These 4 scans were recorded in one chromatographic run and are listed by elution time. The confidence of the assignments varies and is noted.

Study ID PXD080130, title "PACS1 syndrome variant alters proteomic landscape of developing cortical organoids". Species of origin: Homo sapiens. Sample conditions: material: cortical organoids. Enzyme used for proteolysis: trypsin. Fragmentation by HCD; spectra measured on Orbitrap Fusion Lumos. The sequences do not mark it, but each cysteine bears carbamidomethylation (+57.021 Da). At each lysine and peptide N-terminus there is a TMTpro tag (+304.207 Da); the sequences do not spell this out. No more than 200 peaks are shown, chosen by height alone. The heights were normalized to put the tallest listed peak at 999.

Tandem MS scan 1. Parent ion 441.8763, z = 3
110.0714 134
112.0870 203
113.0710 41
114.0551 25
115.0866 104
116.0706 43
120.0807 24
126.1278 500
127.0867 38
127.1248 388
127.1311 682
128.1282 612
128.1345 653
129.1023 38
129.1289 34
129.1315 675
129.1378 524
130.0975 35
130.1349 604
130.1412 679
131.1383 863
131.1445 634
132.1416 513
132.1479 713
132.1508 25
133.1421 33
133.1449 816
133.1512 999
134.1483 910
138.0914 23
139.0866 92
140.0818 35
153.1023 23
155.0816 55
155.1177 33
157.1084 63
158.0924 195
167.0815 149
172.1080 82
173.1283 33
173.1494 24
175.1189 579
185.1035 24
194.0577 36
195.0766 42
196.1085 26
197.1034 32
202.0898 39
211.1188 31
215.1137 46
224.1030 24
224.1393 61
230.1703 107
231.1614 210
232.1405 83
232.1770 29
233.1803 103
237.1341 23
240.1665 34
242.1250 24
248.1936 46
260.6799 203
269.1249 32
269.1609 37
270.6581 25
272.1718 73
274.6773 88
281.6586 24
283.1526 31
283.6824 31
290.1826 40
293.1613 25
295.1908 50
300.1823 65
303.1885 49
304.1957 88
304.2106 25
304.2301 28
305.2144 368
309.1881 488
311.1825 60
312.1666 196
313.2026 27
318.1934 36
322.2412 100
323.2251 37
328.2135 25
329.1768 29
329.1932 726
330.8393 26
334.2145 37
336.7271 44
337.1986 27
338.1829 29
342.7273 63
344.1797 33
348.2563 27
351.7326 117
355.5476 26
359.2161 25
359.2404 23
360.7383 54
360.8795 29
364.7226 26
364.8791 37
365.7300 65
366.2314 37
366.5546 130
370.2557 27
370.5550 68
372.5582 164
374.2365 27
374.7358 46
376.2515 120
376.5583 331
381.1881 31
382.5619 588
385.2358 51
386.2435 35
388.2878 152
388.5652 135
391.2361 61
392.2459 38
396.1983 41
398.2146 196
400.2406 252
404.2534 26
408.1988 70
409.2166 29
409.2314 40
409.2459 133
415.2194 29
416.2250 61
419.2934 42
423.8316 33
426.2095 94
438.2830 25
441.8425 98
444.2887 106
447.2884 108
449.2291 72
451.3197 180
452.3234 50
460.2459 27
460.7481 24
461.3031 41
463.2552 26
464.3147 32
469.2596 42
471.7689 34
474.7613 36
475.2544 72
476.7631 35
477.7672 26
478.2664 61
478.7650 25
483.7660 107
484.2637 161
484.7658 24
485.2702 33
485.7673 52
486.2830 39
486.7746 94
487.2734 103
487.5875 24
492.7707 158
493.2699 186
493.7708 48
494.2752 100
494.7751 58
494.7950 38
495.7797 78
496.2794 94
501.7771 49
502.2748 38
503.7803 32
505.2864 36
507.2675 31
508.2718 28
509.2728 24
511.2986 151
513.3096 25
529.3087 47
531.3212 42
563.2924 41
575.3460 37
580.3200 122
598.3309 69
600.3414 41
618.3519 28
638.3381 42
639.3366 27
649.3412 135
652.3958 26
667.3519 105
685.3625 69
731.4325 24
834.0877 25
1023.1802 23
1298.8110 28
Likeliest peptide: RSS[Phospho]LS[Phospho]PGR
Probability: 85%
Not ruled out: RS[Phospho]SLS[Phospho]PGR 10%
The fragments leave the site open.
Fragment matches (top candidate):
mz,ion
112.0870,immonium R-17
126.1278,reporter
127.1248,reporter
127.1311,reporter
128.1282,reporter
128.1345,reporter
129.1289,reporter
129.1315,reporter
129.1378,reporter
130.1349,reporter
130.1412,reporter
131.1383,reporter
131.1445,reporter
132.1416,reporter
132.1479,reporter
132.1508,reporter
133.1421,reporter
133.1449,reporter
133.1512,reporter
134.1483,reporter
157.1084,y1-18
158.0924,y1-17
175.1189,y1
215.1137,y2-17
231.1614,b1^2+
232.1405,y2
274.6773,b2^2+
305.2144,tag ion
309.1881,b3-98^2+
311.1825,y3-18
312.1666,y3-17
329.1932,y3
365.7300,b4-98^2+
366.2314,b4-98^2+ isotope
398.2146,y4-98
409.2166,prec-98^3+
449.2291,b5-98^2+
511.2986,y5-98
531.3212,b2-17

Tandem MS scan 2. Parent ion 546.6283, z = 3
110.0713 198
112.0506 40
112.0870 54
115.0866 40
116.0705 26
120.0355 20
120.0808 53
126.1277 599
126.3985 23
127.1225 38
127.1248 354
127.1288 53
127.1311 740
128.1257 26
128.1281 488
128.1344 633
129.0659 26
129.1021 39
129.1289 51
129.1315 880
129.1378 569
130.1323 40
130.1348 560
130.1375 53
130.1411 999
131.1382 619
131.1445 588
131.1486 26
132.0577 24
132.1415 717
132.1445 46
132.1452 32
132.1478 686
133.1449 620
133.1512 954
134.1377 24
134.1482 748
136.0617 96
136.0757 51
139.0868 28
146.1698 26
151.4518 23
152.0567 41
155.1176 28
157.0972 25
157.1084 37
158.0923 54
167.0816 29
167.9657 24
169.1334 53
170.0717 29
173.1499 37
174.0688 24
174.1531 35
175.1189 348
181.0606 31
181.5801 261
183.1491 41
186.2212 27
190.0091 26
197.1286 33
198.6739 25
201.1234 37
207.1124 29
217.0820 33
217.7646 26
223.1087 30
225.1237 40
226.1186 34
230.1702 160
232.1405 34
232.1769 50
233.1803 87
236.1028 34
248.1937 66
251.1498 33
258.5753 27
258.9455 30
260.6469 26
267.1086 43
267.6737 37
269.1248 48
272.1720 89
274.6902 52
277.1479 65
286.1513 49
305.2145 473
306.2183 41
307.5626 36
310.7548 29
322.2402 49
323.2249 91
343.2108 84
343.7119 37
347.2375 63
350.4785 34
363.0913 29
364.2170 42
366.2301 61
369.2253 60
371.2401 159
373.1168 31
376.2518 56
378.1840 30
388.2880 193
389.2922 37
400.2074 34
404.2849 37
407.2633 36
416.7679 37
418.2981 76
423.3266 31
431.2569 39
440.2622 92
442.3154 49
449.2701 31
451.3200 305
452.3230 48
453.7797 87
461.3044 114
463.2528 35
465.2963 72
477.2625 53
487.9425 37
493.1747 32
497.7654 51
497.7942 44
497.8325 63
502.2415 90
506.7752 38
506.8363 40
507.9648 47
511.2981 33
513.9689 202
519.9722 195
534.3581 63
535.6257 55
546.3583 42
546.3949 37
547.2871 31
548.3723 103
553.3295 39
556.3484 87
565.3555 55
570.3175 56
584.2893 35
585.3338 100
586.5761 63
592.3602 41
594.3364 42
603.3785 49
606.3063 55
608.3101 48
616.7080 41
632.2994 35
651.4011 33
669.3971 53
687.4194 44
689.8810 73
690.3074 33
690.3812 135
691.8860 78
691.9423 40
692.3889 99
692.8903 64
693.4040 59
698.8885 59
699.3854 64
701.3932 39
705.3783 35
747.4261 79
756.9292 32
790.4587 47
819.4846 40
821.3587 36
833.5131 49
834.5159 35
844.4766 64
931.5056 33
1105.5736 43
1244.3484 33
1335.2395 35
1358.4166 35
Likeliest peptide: LSSSPPRAS[Phospho]PVR
Probability: 70%
Not ruled out: LSSS[Phospho]PPRASPVR 15%
The fragments leave the site open.
Fragment matches (top candidate):
mz,ion
112.0870,immonium R-17
126.1277,reporter
127.1225,reporter
127.1248,reporter
127.1288,reporter
127.1311,reporter
128.1257,reporter
128.1281,reporter
128.1344,reporter
129.1289,reporter
129.1315,reporter
129.1378,reporter
130.1323,reporter
130.1348,reporter
130.1375,reporter
130.1411,reporter
131.1382,reporter
131.1445,reporter
131.1486,reporter
132.1415,reporter
132.1445,reporter
132.1452,reporter
132.1478,reporter
133.1449,reporter
133.1512,reporter
134.1482,reporter
157.1084,y1-18
158.0923,y1-17
175.1189,y1
305.2145,tag ion
306.2183,tag ion isotope
371.2401,y3
418.2981,b1
431.2569,y8-98^2+
440.2622,y4-98
511.2981,y5-98
513.9689,prec-98^3+
585.3338,b9-98^2+
592.3602,b3

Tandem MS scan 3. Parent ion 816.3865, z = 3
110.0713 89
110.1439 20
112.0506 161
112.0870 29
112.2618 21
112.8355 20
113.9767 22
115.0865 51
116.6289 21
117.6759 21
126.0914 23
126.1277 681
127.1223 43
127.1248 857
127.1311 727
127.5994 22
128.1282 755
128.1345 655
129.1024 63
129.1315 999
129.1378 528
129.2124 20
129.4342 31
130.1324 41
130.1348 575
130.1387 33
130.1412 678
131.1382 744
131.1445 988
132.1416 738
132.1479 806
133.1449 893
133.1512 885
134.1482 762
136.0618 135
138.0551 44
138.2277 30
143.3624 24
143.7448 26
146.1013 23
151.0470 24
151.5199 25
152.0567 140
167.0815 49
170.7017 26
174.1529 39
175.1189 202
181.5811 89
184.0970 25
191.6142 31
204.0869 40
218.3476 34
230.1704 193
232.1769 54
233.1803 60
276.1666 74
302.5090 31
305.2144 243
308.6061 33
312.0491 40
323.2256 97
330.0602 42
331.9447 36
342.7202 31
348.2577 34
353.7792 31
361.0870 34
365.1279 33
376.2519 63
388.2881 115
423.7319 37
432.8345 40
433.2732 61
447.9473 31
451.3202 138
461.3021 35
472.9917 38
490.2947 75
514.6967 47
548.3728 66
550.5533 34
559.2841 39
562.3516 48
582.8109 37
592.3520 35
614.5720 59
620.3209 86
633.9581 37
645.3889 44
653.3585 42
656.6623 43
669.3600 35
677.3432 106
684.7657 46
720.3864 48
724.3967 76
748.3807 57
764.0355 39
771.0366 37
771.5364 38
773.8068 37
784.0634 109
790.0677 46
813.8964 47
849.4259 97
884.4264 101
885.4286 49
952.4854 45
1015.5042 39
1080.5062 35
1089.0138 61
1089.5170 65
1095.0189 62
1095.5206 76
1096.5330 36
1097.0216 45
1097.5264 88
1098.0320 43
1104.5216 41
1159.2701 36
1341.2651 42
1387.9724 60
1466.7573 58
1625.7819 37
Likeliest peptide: QGYACPYYHNS[Phospho]KDR
Probability: 35%
Not ruled out: QGYACPYY[Phospho]HNSKDR 30%; QGYACPY[Phospho]YHNSKDR 25%
The fragments leave the site open.
Fragment matches (top candidate):
mz,ion
110.0713,immonium H
112.0870,immonium R-17
126.1277,reporter
127.1223,reporter
127.1248,reporter
127.1311,reporter
128.1282,reporter
128.1345,reporter
129.1315,reporter
129.1378,reporter
130.1324,reporter
130.1348,reporter
130.1387,reporter
130.1412,reporter
131.1382,reporter
131.1445,reporter
132.1416,reporter
132.1479,reporter
133.1449,reporter
133.1512,reporter
134.1482,reporter
175.1189,y1
305.2144,tag ion
433.2732,b1
490.2947,b2
653.3585,b3
724.3967,b4
884.4264,b5
885.4286,b5 isotope
1625.7819,y10-98

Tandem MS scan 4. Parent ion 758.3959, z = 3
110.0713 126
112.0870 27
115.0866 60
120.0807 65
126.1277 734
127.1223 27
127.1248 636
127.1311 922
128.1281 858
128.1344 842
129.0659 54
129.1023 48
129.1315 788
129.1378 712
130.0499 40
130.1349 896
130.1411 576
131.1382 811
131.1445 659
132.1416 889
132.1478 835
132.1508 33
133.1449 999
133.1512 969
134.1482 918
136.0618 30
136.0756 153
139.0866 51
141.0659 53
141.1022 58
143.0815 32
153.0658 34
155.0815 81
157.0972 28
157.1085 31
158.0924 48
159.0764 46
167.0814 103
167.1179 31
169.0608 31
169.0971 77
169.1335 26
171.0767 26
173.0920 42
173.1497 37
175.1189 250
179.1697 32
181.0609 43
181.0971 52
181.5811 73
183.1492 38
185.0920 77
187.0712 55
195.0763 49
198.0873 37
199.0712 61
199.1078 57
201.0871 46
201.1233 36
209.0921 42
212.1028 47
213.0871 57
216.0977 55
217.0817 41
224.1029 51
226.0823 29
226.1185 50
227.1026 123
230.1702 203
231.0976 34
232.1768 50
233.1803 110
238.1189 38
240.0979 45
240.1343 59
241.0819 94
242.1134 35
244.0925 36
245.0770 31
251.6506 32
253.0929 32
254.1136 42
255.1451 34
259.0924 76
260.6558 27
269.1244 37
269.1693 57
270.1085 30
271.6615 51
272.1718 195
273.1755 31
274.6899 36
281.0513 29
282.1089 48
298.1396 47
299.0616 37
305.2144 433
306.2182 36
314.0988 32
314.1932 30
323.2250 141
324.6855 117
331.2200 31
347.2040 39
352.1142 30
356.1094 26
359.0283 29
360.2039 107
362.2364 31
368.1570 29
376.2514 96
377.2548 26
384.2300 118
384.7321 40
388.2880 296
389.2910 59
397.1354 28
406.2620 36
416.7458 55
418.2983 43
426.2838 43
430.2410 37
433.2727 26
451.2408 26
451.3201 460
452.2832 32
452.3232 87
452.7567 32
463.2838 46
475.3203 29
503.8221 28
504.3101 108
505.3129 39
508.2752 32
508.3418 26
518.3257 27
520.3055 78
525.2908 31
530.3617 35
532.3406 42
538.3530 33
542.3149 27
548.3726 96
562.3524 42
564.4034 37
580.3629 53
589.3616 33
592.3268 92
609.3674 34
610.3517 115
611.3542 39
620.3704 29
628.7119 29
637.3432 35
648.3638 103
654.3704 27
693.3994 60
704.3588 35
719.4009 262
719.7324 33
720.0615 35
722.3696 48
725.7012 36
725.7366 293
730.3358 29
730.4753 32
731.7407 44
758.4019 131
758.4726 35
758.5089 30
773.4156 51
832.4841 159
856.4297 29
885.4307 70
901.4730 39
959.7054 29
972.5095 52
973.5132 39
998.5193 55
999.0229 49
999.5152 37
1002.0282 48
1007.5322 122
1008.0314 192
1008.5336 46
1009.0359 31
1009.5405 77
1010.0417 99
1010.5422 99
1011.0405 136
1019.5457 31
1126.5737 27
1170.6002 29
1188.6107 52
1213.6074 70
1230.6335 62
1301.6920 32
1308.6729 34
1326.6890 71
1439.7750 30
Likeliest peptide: TNQAILSQLYQS[Phospho]PNRR
Probability: 85%
Not ruled out: TNQAILS[Phospho]QLYQSPNRR 10%
The fragments leave the site open.
Fragment matches (top candidate):
mz,ion
112.0870,immonium R-17
126.1277,reporter
127.1223,reporter
127.1248,reporter
127.1311,reporter
128.1281,reporter
128.1344,reporter
129.1315,reporter
129.1378,reporter
130.1349,reporter
130.1411,reporter
131.1382,reporter
131.1445,reporter
132.1416,reporter
132.1478,reporter
132.1508,reporter
133.1449,reporter
133.1512,reporter
134.1482,reporter
136.0756,immonium Y
157.1085,y1-18
158.0924,y1-17
175.1189,y1
271.6615,y4^2+
305.2144,tag ion
306.2182,tag ion isotope
314.1932,y2-17
331.2200,y2
406.2620,b1
508.2752,y8-98^2+
520.3055,b2
525.2908,y4-17
542.3149,y4
620.3704,a3
648.3638,b3
719.4009,b4
725.7366,prec-98^3+
832.4841,b5
1230.6335,y10-98